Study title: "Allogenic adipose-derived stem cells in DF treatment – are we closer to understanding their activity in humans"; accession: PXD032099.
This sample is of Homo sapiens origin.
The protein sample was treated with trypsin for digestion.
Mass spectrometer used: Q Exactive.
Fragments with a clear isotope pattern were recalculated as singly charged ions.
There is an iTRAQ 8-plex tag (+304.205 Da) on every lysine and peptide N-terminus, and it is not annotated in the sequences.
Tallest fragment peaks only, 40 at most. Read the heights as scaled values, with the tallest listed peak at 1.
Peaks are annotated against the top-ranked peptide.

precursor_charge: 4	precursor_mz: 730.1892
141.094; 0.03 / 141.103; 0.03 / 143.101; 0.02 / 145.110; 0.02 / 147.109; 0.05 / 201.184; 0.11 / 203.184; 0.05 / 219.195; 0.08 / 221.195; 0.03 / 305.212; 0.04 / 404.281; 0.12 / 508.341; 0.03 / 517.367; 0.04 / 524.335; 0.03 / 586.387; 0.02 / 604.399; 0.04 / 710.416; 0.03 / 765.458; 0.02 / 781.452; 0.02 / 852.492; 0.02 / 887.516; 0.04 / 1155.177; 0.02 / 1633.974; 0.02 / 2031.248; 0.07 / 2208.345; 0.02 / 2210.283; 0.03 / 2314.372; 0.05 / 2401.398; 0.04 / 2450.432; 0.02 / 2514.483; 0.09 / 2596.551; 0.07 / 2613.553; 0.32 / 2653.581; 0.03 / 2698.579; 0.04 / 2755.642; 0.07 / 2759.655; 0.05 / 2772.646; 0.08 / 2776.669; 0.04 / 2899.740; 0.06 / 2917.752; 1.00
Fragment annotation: y2+ +GK 508.34, y3+ +W[Oxidation] 710.42, y4+ +A 781.45, y5+ +A 852.49, y10+ 2031.25, y13+ +PAD 2314.37, y14+ +S 2401.40, y15+ +L 2514.48, b1+ +V 404.28, b2+ +L 517.37, b3+ +S 604.40, b6+ +PAD 887.52, b10+ 1633.97, b13+ +KAA 2208.35, b3-H2O+ 586.39, b15-NH3+ 2450.43, precursor+ 2917.75, intact tag 305.21
Leading candidate: VLSPADKTNVKAAW[Oxidation]GK, likely